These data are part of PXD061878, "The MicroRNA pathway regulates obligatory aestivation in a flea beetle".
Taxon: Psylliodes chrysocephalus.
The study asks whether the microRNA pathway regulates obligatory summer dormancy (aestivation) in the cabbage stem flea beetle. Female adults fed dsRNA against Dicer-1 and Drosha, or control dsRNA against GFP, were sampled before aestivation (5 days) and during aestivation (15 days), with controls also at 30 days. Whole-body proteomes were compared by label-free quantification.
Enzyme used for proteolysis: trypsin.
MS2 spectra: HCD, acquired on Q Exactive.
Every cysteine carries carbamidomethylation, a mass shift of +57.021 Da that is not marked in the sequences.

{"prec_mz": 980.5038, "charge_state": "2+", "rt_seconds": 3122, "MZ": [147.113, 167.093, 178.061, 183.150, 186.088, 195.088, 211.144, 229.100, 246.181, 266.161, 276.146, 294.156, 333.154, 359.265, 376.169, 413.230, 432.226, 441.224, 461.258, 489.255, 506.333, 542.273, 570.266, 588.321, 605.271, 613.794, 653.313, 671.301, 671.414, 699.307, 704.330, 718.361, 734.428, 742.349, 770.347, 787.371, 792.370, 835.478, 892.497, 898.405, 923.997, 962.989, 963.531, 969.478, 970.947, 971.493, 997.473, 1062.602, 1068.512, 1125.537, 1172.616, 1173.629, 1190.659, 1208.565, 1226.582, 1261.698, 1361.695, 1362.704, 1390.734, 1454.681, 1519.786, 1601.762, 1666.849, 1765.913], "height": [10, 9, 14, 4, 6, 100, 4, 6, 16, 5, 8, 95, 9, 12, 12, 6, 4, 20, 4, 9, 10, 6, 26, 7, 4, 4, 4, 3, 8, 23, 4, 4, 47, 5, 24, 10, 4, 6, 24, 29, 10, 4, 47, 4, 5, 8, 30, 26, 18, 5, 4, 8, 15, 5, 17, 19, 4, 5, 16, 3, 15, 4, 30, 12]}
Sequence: GHVFEEAQVAGTPMFIVK, 99%
PTMs: none
Chemical formula: C90H138N22O25S
Calculated monoisotopic mass: 1958.9924 Da
Precursor error: +0.3 ppm
Backbone bonds with an ion: 15 of 17
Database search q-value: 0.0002
Ions assigned:
- y1, 147.11
- y2, 246.18
- y3, 359.27
- y4, 506.33
- y6, 734.43
- y7, 835.48
- y8, 892.50
- y9, 963.53
- y10, 1062.60
- y11, 1190.66
- y12, 1261.70
- y13, 1390.73
- y14, 1519.79
- y15, 1666.85
- y16, 1765.91
- b2, 195.09
- b3, 294.16
- b4, 441.22
- b5, 570.27
- b6, 699.31
- b7, 770.35
- b8, 898.41
- b9, 997.47
- b10, 1068.51
- b11, 1125.54
- b12, 1226.58
- b12++, 613.79
- b14, 1454.68
- y11-NH3, 1173.63
- b3-H2O, 276.15
- b12-H2O, 1208.57
- b13-H2O++, 653.31
- b15-H2O++, 792.37
- a2, 167.09
- a3, 266.16
- a4, 413.23
- a5, 542.27
- a7, 742.35
- a9, 969.48
- prec-H2O++, 971.49
- internal PM, 229.10
- internal PMF, 376.17
- internal PMFI, 489.26
- internal PMFIV, 588.32